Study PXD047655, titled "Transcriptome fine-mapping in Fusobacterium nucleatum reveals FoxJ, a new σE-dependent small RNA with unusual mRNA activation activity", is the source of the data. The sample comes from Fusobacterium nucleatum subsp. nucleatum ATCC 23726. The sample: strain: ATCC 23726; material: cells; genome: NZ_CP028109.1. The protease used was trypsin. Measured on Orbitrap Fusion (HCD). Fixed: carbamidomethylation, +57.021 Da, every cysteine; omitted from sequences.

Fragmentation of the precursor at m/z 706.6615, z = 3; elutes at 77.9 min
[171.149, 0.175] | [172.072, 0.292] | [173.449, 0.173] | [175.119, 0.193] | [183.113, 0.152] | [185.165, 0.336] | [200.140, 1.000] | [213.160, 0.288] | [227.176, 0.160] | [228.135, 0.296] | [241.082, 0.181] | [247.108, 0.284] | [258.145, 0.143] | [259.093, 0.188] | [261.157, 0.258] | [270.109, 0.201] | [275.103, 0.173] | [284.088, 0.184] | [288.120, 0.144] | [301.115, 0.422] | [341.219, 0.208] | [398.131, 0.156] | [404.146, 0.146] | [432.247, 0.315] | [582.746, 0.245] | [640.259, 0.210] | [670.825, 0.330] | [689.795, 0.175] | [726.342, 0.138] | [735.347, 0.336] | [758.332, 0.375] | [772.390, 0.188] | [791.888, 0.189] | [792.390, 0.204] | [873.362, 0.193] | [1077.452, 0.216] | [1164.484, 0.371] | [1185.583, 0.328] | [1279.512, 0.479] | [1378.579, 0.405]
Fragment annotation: y6+ 758.332, y7+ 873.362, y9+ 1077.452, y10+ 1164.484, y10++ 582.746, y11+ 1279.512, y11++ 640.259, y12+ 1378.579, y12++ 689.795, b2+ 172.072, b3+ 301.115, y2-H2O+ 258.145, b3-NH3+ 284.088, b4-NH3+ 398.131, int. NIL 341.219
Sequences that fit:
* NGENILVVDSGFDHEESEK (90%)
Mass error: +3.7 ppm | Matched intensity: 39% | Backbone bonds with an ion: 8 of 18 | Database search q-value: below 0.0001 | Taxon: Fusobacterium nucleatum